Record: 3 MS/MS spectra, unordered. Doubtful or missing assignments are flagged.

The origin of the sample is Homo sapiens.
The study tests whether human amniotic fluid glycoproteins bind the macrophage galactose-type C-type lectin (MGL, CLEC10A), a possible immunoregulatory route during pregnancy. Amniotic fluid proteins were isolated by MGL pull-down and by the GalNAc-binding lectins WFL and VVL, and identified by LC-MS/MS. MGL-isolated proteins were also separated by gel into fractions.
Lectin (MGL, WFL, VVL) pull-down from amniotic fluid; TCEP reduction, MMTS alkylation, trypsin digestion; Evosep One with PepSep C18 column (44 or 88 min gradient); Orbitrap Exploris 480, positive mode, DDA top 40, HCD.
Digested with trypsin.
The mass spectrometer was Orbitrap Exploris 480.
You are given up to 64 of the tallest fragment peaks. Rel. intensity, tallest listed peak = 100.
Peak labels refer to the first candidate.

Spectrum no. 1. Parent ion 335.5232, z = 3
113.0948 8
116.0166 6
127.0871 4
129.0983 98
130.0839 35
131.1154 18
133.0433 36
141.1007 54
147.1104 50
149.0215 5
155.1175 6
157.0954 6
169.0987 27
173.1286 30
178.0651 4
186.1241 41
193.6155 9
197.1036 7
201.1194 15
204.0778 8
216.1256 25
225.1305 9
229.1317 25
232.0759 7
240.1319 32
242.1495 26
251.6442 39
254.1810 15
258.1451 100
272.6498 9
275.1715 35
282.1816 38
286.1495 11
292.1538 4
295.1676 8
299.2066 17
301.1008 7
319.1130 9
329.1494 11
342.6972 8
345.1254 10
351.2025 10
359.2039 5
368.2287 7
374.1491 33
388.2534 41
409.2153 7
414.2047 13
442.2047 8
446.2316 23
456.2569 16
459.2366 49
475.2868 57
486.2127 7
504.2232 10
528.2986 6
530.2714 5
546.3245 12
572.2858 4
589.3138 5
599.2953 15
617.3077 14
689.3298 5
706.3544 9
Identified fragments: {"258.15": "y2-17", "475.29": "y4", "141.10": "b2-18^2", "147.11": "y1", "459.24": "b3", "388.25": "y3", "282.18": "b2-17", "133.04": "Imm-C(cam)", "275.17": "y2", "130.08": "y1-17", "242.15": "internal LQ", "446.23": "y7^2", "299.21": "b2", "599.30": "b5-18", "617.31": "b5", "546.32": "y5", "504.22": "internal K(cam)C(cam)AS", "706.35": "y6", "204.08": "internal C(cam)A-28", "442.20": "b3-17", "232.08": "internal C(cam)A", "589.31": "a5", "689.33": "y6-17", "530.27": "b4"}
Interpretation: LK(cam)C(cam)ASLQK, leaning; (cam)-LKC(cam)ASLQK, doubtful
Same sequence; the site is what is uncertain.

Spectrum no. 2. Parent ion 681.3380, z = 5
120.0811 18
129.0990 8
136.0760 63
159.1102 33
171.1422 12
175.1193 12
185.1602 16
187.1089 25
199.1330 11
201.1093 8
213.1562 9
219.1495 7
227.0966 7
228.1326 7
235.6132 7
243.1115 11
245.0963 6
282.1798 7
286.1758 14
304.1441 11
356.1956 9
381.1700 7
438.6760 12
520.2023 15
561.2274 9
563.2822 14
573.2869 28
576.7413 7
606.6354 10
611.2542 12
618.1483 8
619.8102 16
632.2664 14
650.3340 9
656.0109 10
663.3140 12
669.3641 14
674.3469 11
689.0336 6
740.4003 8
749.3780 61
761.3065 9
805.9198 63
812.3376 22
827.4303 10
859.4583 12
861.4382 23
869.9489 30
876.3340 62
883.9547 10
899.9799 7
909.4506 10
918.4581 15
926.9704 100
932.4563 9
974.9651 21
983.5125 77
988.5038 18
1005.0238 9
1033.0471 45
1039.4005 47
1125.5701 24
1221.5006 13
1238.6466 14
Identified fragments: {"926.97": "y15^2", "983.51": "y16^2", "805.92": "y13^2", "136.08": "Imm-Y", "876.33": "b7", "749.38": "y12^2", "1039.40": "b8", "1033.05": "y17^2", "869.95": "y14^2", "187.11": "internal SV", "1125.57": "y9", "861.44": "y14-17^2", "812.34": "b7-64", "988.50": "y8", "520.20": "b8^2", "918.46": "y15-17^2", "563.28": "y9^2", "286.18": "internal SVV", "632.27": "b5", "669.36": "y11^2", "1238.65": "y10", "1221.50": "b10-18", "175.12": "y1", "611.25": "b10-18^2", "859.46": "y7", "674.35": "y6", "304.14": "b2", "656.01": "y16^3", "561.23": "b4", "761.31": "b6", "356.20": "internal LNQ", "576.74": "b9^2", "228.13": "internal LN", "245.10": "internal M(ox)P", "689.03": "y17^3"}
Interpretation: RM(ox)PC(cam)AEDYLSVVLNQLC(cam)VLHEK(cam)TPVSDR, fairly confident
Matched intensity: 73%; Bonds covered: 20 of 27; Order taken from the database: R1-M2, P3-C4, S10-V11, T23-D27

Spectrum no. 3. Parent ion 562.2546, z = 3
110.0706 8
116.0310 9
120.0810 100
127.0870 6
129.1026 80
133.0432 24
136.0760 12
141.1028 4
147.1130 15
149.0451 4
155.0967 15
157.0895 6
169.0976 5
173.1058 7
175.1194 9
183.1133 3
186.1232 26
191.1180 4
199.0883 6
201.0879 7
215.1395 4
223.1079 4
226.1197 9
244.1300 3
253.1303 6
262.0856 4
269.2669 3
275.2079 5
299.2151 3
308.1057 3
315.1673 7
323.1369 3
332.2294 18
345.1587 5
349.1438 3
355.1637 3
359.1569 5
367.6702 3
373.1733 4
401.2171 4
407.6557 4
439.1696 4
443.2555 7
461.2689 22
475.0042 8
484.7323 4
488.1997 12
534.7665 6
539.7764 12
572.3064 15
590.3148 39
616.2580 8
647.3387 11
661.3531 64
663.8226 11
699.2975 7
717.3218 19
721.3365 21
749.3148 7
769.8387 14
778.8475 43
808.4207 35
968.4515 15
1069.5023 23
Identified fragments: {"120.08": "Imm-F", "129.10": "y1-18", "661.35": "y6", "778.85": "y13^2", "590.31": "y5", "808.42": "y7", "186.12": "internal GK", "133.04": "Imm-C(cam)", "1069.50": "y9", "461.27": "y4", "721.34": "y12^2", "332.23": "y3", "968.45": "y8", "147.11": "y1", "572.31": "y5-18", "488.20": "internal DDKE", "663.82": "y11^2", "616.26": "b5", "201.09": "internal AE", "699.30": "b6-18", "315.17": "internal EGK", "275.21": "y2", "359.16": "b6^2", "484.73": "y8^2", "373.17": "internal DKE", "439.17": "b7^2", "262.09": "internal TC(cam)", "355.16": "internal DKE-18", "308.11": "internal C(cam)F", "244.13": "internal DK"}
Interpretation: (cam)-ADDKETC(cam)FAEEGKK, fairly confident
Matched intensity: 73%; Bonds covered: 12 of 13; Order taken from the database: K4-E5